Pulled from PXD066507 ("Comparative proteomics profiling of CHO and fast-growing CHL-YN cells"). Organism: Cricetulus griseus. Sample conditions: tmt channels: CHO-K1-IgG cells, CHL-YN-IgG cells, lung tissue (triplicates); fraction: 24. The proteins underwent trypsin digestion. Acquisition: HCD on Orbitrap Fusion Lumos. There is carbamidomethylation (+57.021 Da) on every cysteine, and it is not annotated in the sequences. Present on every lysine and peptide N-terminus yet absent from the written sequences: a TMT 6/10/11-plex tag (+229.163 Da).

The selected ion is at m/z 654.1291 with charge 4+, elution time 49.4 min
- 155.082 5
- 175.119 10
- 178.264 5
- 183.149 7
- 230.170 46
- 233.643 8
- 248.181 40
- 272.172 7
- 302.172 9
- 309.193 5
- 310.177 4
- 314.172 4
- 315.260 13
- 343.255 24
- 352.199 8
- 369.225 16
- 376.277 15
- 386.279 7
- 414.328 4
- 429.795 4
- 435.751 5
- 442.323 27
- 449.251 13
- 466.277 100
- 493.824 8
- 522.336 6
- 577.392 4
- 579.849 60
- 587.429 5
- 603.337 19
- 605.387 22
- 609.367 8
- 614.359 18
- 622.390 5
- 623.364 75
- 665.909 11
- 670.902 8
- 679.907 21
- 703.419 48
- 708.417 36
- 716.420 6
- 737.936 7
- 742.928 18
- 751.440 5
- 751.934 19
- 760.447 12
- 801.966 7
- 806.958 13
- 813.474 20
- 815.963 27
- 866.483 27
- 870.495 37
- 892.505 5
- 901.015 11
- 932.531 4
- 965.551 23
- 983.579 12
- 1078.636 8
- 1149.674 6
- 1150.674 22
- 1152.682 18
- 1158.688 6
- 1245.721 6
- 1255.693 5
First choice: KLASQGDSIGSQLGPIHPPPR (confidence 0.99)
Mods: only the fixed ones
Molecular formula: C110[13C]8H195N31[15N]2O33
Theoretical neutral mass: 2612.4804 Da
Intensity explained: 64%
Observed mass: 2612.487 Da
Residues the ladder does not order: L2-A3
What each peak is:
466.277 → y4
623.364 → b8(2+)
579.849 → b7(2+)
230.170 → tag ion
870.495 → y8
708.417 → b10(2+)
815.963 → b12(2+)
679.907 → b9(2+)
813.474 → y7
751.934 → b11(2+)
603.337 → y5
614.359 → b8-H2O(2+)
742.928 → b11-H2O(2+)
369.225 → y3
449.251 → y4-NH3
806.958 → b12-H2O(2+)
983.579 → y9
901.015 → b14(2+)
175.119 → y1
302.172 → y5(2+)
493.824 → b5(2+)
233.643 → y4(2+)
670.902 → b9-H2O(2+)
352.199 → y3-NH3
386.279 → b3(2+)
272.172 → y2
1158.688 → b7
522.336 → b6(2+)
1245.721 → b8
716.420 → y6
1255.693 → y12
587.429 → b1
892.505 → b14-NH3(2+)
435.751 → y8(2+)
155.082 → int(GP)
429.795 → b4(2+)